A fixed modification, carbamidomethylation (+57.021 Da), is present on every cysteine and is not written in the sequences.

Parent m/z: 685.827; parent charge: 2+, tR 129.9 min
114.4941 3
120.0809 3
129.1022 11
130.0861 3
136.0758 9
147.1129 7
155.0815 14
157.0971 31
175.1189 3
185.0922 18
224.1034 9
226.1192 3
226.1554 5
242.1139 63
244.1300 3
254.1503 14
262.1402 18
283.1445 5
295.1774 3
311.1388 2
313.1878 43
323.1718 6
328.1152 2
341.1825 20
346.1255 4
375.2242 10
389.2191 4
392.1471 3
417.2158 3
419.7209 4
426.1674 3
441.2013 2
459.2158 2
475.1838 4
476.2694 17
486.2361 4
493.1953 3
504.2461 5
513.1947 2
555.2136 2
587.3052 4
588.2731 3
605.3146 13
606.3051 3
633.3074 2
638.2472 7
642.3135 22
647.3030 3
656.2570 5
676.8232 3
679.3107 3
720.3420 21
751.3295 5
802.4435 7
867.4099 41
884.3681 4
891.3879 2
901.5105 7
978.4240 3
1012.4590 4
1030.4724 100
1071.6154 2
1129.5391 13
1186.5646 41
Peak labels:
ion	m/z
immonium F	120.08
y1-H2O+	129.10
y1-NH3+	130.09
immonium Y	136.08
y1+	147.11
internal PG	155.08
a2+	157.10
b2+	185.09
b3-H2O+	224.10
b3+	242.11
y2-H2O+	244.13
internal PGV	254.15
y2+	262.14
internal YF-CO	283.14
internal YF	311.14
a4+	313.19
b4-H2O+	323.17
internal DET-H2O	328.12
b4+	341.18
internal DET	346.13
y3+	375.22
internal FDE	392.15
internal PGVY	417.22
internal YFD	426.17
y4+	476.27
b5-H2O+	486.24
internal FDET	493.20
b5+	504.25
y5-H2O+	587.31
y5+	605.31
b6-H2O+	633.31
y11++	642.31
p-H2O++	676.82
internal PGVYFD	679.31
y6+	720.34
y7+	867.41
b9-H2O+	978.42
y8-H2O+	1012.46
y8+	1030.47
y9+	1129.54
y10+	1186.56
Best candidate: SPGVYFDETIDK - 99%
Modifications: none; Cleavages seen: 11 of 11; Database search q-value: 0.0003; Organism: Mycobacterium tuberculosis; Precursor neutral mass: 1369.639 Da

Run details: Sample species: Mycobacterium tuberculosis H37Rv. The digest was prepared with trypsin. Note that the instrument was Orbitrap Eclipse.